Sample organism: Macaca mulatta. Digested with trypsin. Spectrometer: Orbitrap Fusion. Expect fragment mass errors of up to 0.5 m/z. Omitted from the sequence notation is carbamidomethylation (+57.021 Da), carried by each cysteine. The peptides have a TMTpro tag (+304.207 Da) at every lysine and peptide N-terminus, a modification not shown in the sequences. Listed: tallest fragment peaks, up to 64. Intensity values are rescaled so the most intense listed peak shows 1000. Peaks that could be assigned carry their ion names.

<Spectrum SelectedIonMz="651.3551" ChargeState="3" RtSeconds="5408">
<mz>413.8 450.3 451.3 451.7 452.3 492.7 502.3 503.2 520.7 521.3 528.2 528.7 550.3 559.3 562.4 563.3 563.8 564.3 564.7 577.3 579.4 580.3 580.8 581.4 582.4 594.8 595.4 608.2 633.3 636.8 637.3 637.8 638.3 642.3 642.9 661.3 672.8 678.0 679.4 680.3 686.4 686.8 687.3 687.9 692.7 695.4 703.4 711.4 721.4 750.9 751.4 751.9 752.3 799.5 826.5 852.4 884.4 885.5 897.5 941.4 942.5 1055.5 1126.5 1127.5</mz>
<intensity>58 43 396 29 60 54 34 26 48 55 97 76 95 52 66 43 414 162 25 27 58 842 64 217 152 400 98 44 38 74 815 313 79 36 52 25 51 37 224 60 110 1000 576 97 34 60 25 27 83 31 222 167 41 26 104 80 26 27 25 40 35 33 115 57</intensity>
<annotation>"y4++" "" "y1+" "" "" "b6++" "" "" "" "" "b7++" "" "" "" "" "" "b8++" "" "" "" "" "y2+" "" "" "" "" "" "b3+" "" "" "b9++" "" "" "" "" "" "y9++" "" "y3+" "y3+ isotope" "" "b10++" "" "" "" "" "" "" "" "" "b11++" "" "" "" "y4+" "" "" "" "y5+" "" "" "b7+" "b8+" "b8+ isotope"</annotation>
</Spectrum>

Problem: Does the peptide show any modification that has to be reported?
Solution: Yes, this peptide carries oxidation on M3.

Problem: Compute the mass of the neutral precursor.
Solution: Result 1951.043 Da; calc: (m/z − 1.00728) × 3.

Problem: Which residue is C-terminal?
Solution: Lysine [K].

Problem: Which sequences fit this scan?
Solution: GVM[Oxidation]DNFAAFVEK
Reliability: high

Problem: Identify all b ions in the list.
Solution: b3, b6, b7, b8, b9, b10 and b11.